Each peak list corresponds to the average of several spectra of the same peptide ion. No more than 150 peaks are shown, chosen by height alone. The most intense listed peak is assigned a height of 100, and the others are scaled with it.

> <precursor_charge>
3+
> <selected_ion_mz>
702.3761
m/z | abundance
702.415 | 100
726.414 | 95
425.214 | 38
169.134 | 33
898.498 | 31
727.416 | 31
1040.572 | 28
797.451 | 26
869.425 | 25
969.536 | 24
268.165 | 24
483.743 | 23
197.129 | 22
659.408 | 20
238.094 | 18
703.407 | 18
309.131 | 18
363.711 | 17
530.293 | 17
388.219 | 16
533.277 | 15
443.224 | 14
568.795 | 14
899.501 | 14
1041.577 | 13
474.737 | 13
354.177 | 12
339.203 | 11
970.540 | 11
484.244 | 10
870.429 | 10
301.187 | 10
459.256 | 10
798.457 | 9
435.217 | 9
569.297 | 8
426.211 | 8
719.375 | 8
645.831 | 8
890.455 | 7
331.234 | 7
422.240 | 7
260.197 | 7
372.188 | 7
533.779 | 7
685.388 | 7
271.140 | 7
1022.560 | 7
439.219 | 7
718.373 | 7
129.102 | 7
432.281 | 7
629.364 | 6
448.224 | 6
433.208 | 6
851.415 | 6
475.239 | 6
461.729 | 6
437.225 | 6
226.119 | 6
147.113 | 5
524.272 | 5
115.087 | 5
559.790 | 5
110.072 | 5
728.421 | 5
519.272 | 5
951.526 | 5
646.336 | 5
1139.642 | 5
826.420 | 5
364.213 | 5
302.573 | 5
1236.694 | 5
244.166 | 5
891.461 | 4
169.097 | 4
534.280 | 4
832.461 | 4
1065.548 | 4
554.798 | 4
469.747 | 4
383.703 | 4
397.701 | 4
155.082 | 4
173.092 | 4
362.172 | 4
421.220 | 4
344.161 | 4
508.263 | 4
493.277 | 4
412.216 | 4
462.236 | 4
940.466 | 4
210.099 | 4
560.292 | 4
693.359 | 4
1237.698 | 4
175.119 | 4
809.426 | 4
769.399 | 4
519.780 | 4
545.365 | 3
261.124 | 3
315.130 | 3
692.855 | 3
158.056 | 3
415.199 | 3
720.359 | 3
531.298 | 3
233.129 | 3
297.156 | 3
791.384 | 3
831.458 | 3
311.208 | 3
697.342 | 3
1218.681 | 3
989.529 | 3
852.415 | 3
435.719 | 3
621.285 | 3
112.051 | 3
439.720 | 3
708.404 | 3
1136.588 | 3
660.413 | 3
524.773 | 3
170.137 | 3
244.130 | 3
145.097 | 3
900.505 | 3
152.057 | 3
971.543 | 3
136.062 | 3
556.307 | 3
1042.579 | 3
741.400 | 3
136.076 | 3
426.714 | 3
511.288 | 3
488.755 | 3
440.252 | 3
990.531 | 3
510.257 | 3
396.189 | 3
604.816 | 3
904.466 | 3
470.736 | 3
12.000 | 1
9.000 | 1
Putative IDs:
1) (carb)-GHAKPYTAPVAATAPVAASGPK: 99%
Monoisotopic mass: 2104.1065 Da; Matched intensity: 64%; Bond coverage: 18 of 21; From protein: PTS system fructose-specific EIIB'BC component (fruA, P20966); Location: 83-104; Order taken from the database: G1-H2, P5-Y6, T7-A8
Peak identities: 147.113 y_1, 244.166 y_2, 301.187 y_3, 388.219 y_4, 459.256 y_5, 530.293 y_6, 629.364 y_7, 726.414 y_8, 363.711 y_8²⁺, 797.451 y_9, 898.498 y_10, 969.536 y_11, 1040.572 y_12, 1139.642 y_13, 1236.694 y_14, 238.094 b_2, 309.131 b_3, 437.225 b_4, 697.342 b_6, 869.425 b_8, 435.217 b_8²⁺, 483.743 b_9²⁺, 1065.548 b_10, 533.277 b_10²⁺, 1136.588 b_11, 568.795 b_11²⁺, 129.102 y_1-H2O, 708.404 y_8-H2O, 951.526 y_11-H2O, 1022.560 y_12-H2O, 1218.681 y_14-H2O, 851.415 b_8-H2O, 426.211 b_8-H2O²⁺, 474.737 b_9-H2O²⁺, 524.272 b_10-H2O²⁺, 559.790 b_11-H2O²⁺, 645.831 b_13-H2O²⁺, 210.099 a_2, 145.097 internal-TA-CO, 155.082 internal-GP, 169.097 internal-AP, 169.134 internal-PV-CO, 173.092 internal-TA, 197.129 internal-PV, 226.119 internal-AAT-H2O, 233.129 internal-PY-CO, 244.130 internal-AAT, 261.124 internal-PY, 268.165 internal-APV, 339.203 internal-APVA, 344.161 internal-PYT-H2O, 362.172 internal-PYT, 433.208 internal-PYTA, 440.252 internal-PVAAT, 511.288 internal-PVAATA, 110.072 immonium H, 136.076 immonium Y, 170.137 internal-PV-CO M+1, 364.213 y_8²⁺ M+1, 426.714 b_8-H2O²⁺ M+1, 435.719 b_8²⁺ M+1, 475.239 b_9-H2O²⁺ M+1, 484.244 b_9²⁺ M+1, 524.773 b_10-H2O²⁺ M+1, 531.298 y_6 M+1, 533.779 b_10²⁺ M+1, 534.280 b_10²⁺ M+2, 560.292 b_11-H2O²⁺ M+1, 569.297 b_11²⁺ M+1, 646.336 b_13-H2O²⁺ M+1, 727.416 y_8 M+1, 728.421 y_8 M+2, 798.457 y_9 M+1, 852.415 b_8-H2O M+1, 870.429 b_8 M+1, 899.501 y_10 M+1, 900.505 y_10 M+2, 970.540 y_11 M+1, 971.543 y_11 M+2, 1041.577 y_12 M+1, 1042.579 y_12 M+2, 1237.698 y_14 M+1

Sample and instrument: The specimen is from Escherichia coli. Fragmentation was done with HCD.